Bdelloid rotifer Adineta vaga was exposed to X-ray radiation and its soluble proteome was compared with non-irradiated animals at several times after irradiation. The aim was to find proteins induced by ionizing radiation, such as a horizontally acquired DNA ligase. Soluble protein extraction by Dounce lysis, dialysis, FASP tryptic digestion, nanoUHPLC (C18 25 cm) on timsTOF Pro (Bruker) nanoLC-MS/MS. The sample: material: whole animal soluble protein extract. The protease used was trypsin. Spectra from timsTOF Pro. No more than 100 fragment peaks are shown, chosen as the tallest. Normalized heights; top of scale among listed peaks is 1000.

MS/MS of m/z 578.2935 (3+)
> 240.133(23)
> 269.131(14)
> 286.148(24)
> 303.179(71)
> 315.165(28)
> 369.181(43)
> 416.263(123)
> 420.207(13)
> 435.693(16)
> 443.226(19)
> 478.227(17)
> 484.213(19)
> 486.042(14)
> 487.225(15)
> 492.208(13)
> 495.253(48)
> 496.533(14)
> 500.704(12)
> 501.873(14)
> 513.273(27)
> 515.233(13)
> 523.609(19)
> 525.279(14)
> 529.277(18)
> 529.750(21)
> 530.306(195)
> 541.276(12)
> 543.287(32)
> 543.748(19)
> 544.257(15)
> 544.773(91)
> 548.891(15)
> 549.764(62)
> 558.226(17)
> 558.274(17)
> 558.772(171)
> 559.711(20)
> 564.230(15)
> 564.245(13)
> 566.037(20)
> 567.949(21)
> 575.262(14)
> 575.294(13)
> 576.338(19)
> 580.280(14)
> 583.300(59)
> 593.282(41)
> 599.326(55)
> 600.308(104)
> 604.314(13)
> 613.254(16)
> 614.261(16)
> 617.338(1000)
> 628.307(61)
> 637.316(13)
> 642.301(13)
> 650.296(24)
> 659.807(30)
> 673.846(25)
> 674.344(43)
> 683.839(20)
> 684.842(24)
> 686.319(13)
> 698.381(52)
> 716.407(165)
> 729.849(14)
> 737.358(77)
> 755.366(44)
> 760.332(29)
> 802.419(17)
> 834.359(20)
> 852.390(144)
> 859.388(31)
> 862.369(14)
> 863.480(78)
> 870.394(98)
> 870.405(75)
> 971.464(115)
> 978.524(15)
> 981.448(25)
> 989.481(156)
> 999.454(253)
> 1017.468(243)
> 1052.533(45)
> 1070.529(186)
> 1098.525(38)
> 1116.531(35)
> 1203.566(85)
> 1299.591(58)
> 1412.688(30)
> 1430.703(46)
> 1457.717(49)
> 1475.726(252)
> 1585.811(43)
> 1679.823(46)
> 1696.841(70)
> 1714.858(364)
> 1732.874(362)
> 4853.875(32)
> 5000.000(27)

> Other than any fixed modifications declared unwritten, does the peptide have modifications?
No, there is none to report.

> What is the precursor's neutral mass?
Taking the proton mass 1.00728 off the m/z and then multiplying by 3 gives 1731.859 Da.

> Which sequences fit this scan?
EKERPDDFVSNLAGR - confident

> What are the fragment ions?
y3 at 303.18; y4 at 416.26; y5 at 530.31; y6 at 617.34; y7 at 716.41; y8 at 863.48; y12²⁺ at 673.85; y13 at 1475.73; y14²⁺ at 802.42; b4 at 543.29; b6 at 755.37; b7 at 870.39; b8 at 1017.47; b9 at 1116.53; b9²⁺ at 558.77; b10 at 1203.57; b12 at 1430.70; y3-NH3 at 286.15; y6-H2O at 599.33; y6-NH3 at 600.31; y13-H2O at 1457.72; y13-NH3²⁺ at 729.85; y14-H2O at 1585.81; b2-H2O at 240.13; b3-H2O at 369.18; b4-H2O at 525.28; b6-H2O at 737.36; b7-H2O at 852.39; b8-H2O at 999.45; b9-H2O at 1098.53; b9-H2O²⁺ at 549.76; b10-H2O²⁺ at 593.28; b11-H2O at 1299.59; b12-H2O at 1412.69; parent at 1732.87; SNL internal at 315.17; RPDD internal at 484.21

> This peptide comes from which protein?
Insulin-degrading enzyme (EDS130_LOCUS17987, A0A814LAG0, Adineta ricciae), residues 395 to 409; it is shared, with other genes numbering 8.

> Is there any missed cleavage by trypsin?
After K2; 1 in total.